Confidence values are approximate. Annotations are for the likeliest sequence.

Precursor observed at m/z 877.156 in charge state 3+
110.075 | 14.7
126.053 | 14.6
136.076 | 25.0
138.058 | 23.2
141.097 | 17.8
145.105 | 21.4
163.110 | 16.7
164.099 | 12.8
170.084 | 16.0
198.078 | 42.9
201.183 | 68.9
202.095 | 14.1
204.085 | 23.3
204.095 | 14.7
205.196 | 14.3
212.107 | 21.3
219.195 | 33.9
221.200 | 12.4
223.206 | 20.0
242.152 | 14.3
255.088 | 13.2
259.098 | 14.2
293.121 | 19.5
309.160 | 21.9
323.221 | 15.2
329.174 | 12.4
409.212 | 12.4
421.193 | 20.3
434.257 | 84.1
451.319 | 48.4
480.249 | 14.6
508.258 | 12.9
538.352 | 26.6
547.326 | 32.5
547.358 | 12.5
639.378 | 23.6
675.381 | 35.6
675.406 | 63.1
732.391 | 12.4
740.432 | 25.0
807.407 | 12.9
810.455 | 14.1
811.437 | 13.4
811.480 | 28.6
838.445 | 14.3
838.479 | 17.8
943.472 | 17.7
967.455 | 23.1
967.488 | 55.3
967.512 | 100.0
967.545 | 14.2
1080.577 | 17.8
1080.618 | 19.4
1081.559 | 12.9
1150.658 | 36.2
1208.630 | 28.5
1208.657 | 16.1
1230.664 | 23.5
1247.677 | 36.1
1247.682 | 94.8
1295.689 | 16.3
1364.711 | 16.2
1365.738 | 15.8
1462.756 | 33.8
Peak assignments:
y1 +K(+304.21) 451.32
y2 +S 538.35
y4 +TT 740.43
y5 +A 811.48
y8 +PNQ 1150.66
y9 +P 1247.68
b1 +(+304.21)-E 434.26
b3 +IQ 675.41
b4 +Y 838.45
b5 +E 967.51
b6 +L 1080.58
b7 +Q 1208.66
b8 +S 1295.69
y9-NH3 1230.66
b9-H2O 1364.71
b10-NH3 1462.76
internal-IQ 242.15
imm. Y 136.08
Suggested sequence: (+304.21)-EIQYELQSSPPNQATTSK(+304.21), 99%
PTMs: an iTRAQ 8-plex tag on the N-terminus and an iTRAQ 8-plex tag on K18
Bonds covered: 13 of 17
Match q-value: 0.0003

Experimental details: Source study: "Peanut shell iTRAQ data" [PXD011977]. The biological material was derived from Arachis hypogaea. Recorded for this sample: run type: fraction series; material: shell; extract: high-pH reversed-phase peptide fraction; itraq channels: mixed treatment conditions. Proteins were proteolysed with trypsin. MS instrument: TripleTOF 5600.